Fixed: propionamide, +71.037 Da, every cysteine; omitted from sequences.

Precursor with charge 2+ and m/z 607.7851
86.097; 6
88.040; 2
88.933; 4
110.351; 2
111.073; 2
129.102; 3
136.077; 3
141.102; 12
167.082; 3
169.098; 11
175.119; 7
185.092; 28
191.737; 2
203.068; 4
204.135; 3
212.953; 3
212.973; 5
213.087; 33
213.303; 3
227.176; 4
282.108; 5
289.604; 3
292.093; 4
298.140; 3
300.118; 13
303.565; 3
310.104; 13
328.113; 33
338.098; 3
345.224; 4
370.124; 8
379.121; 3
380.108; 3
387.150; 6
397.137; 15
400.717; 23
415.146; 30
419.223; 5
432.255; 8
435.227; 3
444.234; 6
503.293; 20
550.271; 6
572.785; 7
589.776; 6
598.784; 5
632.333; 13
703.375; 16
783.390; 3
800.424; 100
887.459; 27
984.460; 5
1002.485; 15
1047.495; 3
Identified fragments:
immonium L/I: 86.097
a_1: 88.040
internal-PA-CO: 141.102
internal-PA: 169.098
y_1: 175.119
a_2: 185.092
internal-DS: 203.068
b_2: 213.087
internal-PAE: 298.140
a_3: 300.118
b_3-H2O: 310.104
b_3: 328.113
y_3: 345.224
a_4: 387.150
b_4-H2O: 397.137
y_8(2+): 400.717
b_4: 415.146
y_4: 432.255
y_9-H2O(2+): 435.227
y_9(2+): 444.234
y_5: 503.293
y_11(2+): 550.271
p-H2O(2+): 598.784
y_6: 632.333
y_7: 703.375
y_8: 800.424
y_9: 887.459
y_10: 1002.485
Putative IDs:
#1 DPDSPAEASGLR (near certain)
Modifications: none; Elemental formula: C49H79N15O21; Source protein: Na(+)/H(+) exchange regulatory cofactor NHE-RF1 (NHERF1, Q3SZK8); Residues: 191-202; Neutral mass: 1213.556 Da; Peptide ends: one end was not made by the enzyme

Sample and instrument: The specimen is from Bos taurus. The sample: strain: German Holstein; material: kidney cortex and medulla; medium: total mixed ration, 15% crude protein. For digestion, trypsin was used. Spectra were acquired on Q Exactive HF.